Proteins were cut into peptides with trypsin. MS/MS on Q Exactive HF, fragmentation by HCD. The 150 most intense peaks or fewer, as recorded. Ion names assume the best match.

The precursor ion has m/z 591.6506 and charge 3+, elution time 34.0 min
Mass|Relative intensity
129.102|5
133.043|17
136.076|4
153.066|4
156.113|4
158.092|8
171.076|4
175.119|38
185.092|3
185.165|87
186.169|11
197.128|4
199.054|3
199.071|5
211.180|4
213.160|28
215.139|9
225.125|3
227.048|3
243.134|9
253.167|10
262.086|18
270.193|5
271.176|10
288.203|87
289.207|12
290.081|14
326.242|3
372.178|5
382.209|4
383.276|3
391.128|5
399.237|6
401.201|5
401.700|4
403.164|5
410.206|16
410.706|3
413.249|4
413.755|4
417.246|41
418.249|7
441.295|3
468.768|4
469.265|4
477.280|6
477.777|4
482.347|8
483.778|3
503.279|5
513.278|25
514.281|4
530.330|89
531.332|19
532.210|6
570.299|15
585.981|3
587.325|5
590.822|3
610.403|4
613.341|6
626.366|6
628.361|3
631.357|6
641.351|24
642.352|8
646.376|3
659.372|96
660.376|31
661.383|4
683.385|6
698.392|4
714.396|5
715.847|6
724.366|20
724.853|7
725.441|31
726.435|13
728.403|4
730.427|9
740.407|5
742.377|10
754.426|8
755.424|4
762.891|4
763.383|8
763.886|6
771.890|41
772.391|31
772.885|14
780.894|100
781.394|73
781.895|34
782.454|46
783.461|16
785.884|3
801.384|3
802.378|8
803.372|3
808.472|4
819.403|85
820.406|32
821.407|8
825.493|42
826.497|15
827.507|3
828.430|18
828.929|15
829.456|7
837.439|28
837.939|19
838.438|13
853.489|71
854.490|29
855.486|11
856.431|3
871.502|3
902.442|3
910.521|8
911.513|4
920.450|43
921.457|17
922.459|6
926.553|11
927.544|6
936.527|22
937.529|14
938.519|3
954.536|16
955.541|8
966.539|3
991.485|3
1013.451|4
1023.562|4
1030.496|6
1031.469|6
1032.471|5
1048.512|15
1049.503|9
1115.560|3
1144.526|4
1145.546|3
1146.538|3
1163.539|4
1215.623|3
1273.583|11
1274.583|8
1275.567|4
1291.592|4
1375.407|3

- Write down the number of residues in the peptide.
  It contains 15 residues.

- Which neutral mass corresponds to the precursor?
  Applying (m/z − 1.00728) × 3 yields 1771.930 Da.

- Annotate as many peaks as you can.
  175.119 is y1, 288.203 is y2, 417.246 is y3, 530.330 is y4, 659.372 is y5, 819.403 is y6, 410.206 is y6^2+, 920.450 is y7, 991.485 is y8, 1048.512 is y9, 1163.539 is y10, 1291.592 is y11, 780.894 is y13^2+, 837.439 is y14^2+, 213.160 is b2, 326.242 is b3, 482.347 is b4, 610.403 is b5, 782.454 is b7, 853.489 is b8, 954.536 is b9, 158.092 is y1-NH3, 270.193 is y2-H2O, 271.176 is y2-NH3, 399.237 is y3-H2O, 802.378 is y6-NH3, 401.201 is y6-H2O^2+, 902.442 is y7-H2O, 1030.496 is y9-H2O, 1273.583 is y11-H2O, 771.890 is y13-H2O^2+, 828.430 is y14-H2O^2+, 936.527 is b9-H2O, 468.768 is b9-H2O^2+, 185.165 is a2, 825.493 is a8, 215.139 is internal-EL-CO, 225.125 is internal-EL-H2O, 243.134 is internal-EL, 262.086 is internal-TC(+57.02), 290.081 is internal-C(+57.02)E, 372.178 is internal-ELE, 383.276 is internal-ILR, 391.128 is internal-TC(+57.02)E, 403.164 is internal-C(+57.02)EL, 513.278 is internal-LRQD, 532.210 is internal-C(+57.02)ELE, 133.043 is imm(C(cam)), 186.169 is a2 13C, 289.207 is y2 13C, 401.700 is y6-H2O^2+ 13C, 410.706 is y6^2+ 13C, 418.249 is y3 13C, 469.265 is b9-H2O^2+ 13C, 514.281 is internal-LRQD 13C, 531.332 is y4 13C, 660.376 is y5 13C, 661.383 is y5 13C2, 772.391 is y13-H2O^2+ 13C, 772.885 is y13-H2O^2+ 13C2, 781.394 is y13^2+ 13C, 781.895 is y13^2+ 13C2, 783.461 is b7 13C, 820.406 is y6 13C, 821.407 is y6 13C2, 826.497 is a8 13C, 827.507 is a8 13C2, 828.929 is y14-H2O^2+ 13C, 837.939 is y14^2+ 13C, 838.438 is y14^2+ 13C2, 854.490 is b8 13C, 855.486 is b8 13C2, 921.457 is y7 13C, 922.459 is y7 13C2, 937.529 is b9-H2O 13C, 955.541 is b9 13C, 1274.583 is y11-H2O 13C

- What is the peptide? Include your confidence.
  VILRQDGATC(+57.02)ELEIR - 99%

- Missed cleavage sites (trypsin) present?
  1, located after R4.

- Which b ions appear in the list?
  b2, b3, b4, b5, b7, b8 and b9.

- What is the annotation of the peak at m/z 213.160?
  You are looking at b2 at m/z 213.160, which corresponds to the first 2 residues (VI), charge 1+.